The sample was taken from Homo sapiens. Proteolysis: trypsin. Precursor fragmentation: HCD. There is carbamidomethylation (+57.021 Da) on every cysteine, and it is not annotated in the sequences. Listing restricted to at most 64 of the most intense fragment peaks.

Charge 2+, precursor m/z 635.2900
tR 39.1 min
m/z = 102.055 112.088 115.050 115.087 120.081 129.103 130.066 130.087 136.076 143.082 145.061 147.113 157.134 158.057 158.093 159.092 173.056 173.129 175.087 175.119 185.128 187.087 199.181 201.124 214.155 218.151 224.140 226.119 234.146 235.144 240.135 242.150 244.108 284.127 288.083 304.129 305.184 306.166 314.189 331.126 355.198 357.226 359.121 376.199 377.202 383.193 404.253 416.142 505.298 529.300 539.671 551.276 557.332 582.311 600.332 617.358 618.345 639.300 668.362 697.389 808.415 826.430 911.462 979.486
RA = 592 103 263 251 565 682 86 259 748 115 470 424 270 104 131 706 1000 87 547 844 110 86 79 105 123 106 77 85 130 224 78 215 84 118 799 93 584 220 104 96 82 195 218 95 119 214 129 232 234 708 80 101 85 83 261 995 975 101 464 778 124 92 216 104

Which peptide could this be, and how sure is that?
(carb)-EDAGWYTVSAK
Chance of being right: 99%

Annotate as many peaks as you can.
  147.113 y1
  218.151 y2
  305.184 y3
  404.253 y4
  505.298 y5
  668.362 y6
  911.462 y8
  173.056 b1
  288.083 b2
  359.121 b3
  416.142 b4
  129.103 y1-H2O
  130.087 y1-NH3
  201.124 y2-NH3
  145.061 a1
  331.126 a3
  102.055 immonium E
  136.076 immonium Y
  159.092 immonium W

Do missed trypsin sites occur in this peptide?
The peptide contains none.

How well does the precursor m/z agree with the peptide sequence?
We calculate m/z 635.2909, so the error is -1.5 ppm.